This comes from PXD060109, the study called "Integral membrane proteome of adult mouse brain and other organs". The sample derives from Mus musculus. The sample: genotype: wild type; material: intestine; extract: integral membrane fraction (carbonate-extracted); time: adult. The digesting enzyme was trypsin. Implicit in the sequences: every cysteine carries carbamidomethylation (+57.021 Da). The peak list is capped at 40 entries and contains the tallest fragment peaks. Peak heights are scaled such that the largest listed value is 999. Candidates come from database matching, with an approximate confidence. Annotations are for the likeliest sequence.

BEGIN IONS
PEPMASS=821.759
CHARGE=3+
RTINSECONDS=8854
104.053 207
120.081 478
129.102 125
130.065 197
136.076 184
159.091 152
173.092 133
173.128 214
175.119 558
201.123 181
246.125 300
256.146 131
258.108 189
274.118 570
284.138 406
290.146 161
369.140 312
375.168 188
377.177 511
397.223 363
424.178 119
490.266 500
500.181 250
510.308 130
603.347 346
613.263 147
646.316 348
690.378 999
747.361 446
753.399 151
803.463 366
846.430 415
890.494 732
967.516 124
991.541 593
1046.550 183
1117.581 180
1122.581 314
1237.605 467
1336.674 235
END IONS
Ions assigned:
y1+	175.119
y2+	290.146
y3+	377.177
y4+	490.266
y5+	603.347
y6+	690.378
y7+	803.463
y8+	890.494
y9+	991.541
y10+	1122.581
y11+	1237.605
y12+	1336.674
b2+	274.118
b3+	375.168
a2+	246.125
internal LS-CO	173.128
internal LS	201.123
internal PW-CO	256.146
internal PW	284.138
internal PWL	397.223
internal PWLL	510.308
immonium M	104.053
immonium W	159.091
First choice: SWTPWLLSGVVDMTSLSLLSDR (prob. 0.99)
Mods: none
Molecular formula: C111H175N27O34S
Matched intensity: 68%
Cleavages seen: 14 of 21
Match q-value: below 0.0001
Protein match: Peroxisomal membrane protein PEX16 (Pex16, Q91XC9)
Residues: 242-263
Likely interfering peptide: QAADMILLDDNFASIVTGVEEGR (3+, m/z 822.07): y6+ 646.316, y7+ 747.361, y8+ 846.430, y10+ 1046.550, y11+ 1117.581